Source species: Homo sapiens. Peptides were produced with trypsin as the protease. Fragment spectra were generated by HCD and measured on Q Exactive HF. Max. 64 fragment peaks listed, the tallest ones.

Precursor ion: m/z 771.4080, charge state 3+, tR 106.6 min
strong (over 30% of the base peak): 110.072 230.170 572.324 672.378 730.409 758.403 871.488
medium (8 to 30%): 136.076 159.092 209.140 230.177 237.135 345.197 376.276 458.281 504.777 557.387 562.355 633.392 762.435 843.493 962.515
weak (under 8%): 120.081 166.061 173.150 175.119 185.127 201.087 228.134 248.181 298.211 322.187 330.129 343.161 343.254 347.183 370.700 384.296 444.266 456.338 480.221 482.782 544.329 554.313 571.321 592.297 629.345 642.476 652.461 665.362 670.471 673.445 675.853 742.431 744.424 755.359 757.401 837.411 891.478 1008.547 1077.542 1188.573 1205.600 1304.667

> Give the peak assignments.
- 376.276: y1
- 562.355: y2
- 633.392: y3
- 762.435: y4
- 891.478: y5
- 962.515: y6
- 1077.542: y7
- 1205.600: y8
- 1304.667: y9
- 345.197: b1
- 458.281: b2
- 572.324: b3
- 758.403: b4
- 871.488: b5
- 1008.547: b6
- 504.777: b6(2+)
- 554.313: b7(2+)
- 675.853: b9(2+)
- 744.424: y4-18
- 1188.573: y8-17
- 544.329: a3
- 730.409: a4
- 843.493: a5
- 201.087: AE internal
- 209.140: HV-28 internal
- 228.134: LN internal
- 237.135: HV internal
- 330.129: AEE internal
- 343.161: VQD internal
- 480.221: HVQD internal
- 110.072: imm(H)
- 159.092: imm(W)
- 230.170: intact tag

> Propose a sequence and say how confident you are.
[TMT6plex]-DLNWIHVQDAEEAWK[TMT6plex] [0.99]